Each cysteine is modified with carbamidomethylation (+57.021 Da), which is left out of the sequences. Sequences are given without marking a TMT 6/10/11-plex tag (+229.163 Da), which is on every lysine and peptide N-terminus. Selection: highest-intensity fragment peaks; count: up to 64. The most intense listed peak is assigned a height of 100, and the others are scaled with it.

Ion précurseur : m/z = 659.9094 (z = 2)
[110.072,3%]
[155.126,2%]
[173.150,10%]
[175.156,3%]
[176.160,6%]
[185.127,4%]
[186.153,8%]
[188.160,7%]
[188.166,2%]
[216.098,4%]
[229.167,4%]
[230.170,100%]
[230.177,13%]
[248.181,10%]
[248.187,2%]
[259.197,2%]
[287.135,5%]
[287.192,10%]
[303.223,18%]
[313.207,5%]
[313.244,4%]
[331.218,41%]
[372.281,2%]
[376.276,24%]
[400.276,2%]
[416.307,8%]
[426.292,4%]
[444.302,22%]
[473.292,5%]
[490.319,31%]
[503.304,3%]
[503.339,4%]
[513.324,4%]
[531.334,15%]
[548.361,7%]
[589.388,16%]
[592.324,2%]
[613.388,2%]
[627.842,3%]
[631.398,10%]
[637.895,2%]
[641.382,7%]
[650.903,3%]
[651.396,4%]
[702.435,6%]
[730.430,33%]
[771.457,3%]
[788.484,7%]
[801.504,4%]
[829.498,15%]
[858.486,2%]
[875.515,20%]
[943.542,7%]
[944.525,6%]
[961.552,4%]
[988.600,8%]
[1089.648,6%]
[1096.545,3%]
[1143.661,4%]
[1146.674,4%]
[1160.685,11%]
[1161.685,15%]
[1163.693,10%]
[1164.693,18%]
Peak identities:
cleaved tag	230.17
b1	331.22
b5	730.43
y2	490.32
y1	376.28
b2	444.30
y6	875.52
a1	303.22
y3	589.39
b3	531.33
b6	829.50
a2	416.31
y7	988.60
b4-H2O	641.38
b7	943.54
y5	788.48
a5	702.44
y2-NH3	473.29
SQA internal	287.14
a6	801.50
SQ internal	216.10
b3-H2O	513.32
parent-NH3^2	651.40
a3	503.34
b2-H2O	426.29
y5-NH3	771.46
parent-H2O^2	650.90
y6-NH3	858.49
Call: TISQAVNK, confident
Modified residues: only the fixed ones | Theoretical neutral mass: 1317.8022 Da | Mass error: +1.6 ppm | Explained intensity: 67% | Cleavages seen: 6 of 7 | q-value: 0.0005 | Protein match: Nck-associated protein 1 (NCKAP1, Q9Y2A7) | Position in protein: 636-643 | Organism: Homo sapiens | Observed mass: 1317.804 Da | Order taken from the database: Q4-A5

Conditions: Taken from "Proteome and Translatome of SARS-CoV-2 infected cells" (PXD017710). This sample is of Homo sapiens origin. Conditions of this sample: run type: fraction series; material: cells; fraction: 6. The proteins were cleaved with trypsin. Acquisition: HCD on Q Exactive HF.